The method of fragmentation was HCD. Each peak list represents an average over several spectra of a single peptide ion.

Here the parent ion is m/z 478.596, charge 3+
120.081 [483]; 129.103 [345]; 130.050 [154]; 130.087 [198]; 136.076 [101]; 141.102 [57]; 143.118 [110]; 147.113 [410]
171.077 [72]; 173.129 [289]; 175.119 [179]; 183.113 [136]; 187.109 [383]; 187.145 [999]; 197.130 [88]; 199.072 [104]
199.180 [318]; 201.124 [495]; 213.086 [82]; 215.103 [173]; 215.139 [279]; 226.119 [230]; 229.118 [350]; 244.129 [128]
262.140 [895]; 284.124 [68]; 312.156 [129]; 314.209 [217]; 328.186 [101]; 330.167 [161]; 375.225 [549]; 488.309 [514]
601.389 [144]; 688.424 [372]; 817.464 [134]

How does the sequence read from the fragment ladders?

The 3+ precursor ion, m/z 478.596, has neutral mass 1432.766 Da.

y ladder, starting at 19.018 for water plus a proton, read from the C-terminus:
y1 147.113: +128.095 = K
y2 262.140: +115.027 = D
y3 375.225: +113.085 = L/I
y4 488.309: +113.084 = L/I
y5 601.389: +113.080 = L/I
y6 688.424: +87.035 = S
y7 817.464: +129.040 = E
Step from the last y ion to MH+: 616.31 = an unassigned stretch

The b-ion series, read from the N-terminus, with a start of 1.007 (one proton):
b2 229.118: +228.111 = perhaps D + L/I, or E + V, or M + P (order unknown)
b3 328.186: +99.068 = V

From b 328.186, y 817.464 and the neutral mass: 289.13 = an unassigned stretch

Partial sequence: [228.111 Da]V[289.13 Da]ESLLLDK. Leu and Ile weigh the same, so both are written L.

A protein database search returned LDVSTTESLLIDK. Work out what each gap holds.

228.111 Da is LD, whose residues add up to 228.111.
289.13 Da is STT, whose residues add up to 289.127.
The whole peptide comes to 1432.766 Da, against 1432.766 measured.

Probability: 0.99
Fragment assignments:
y1	147.113
y2	262.140
y3	375.225
y4	488.309
y5	601.389
y6	688.424
y7	817.464
b2	229.118
b3	328.186
y1-H2O	129.103
y1-NH3	130.087
y2-H2O	244.129
a2	201.124
int(VS)	187.109
int(DV)	215.103
int(ESL-H2O)	312.156
int(SLL)	314.209
int(ESL)	330.167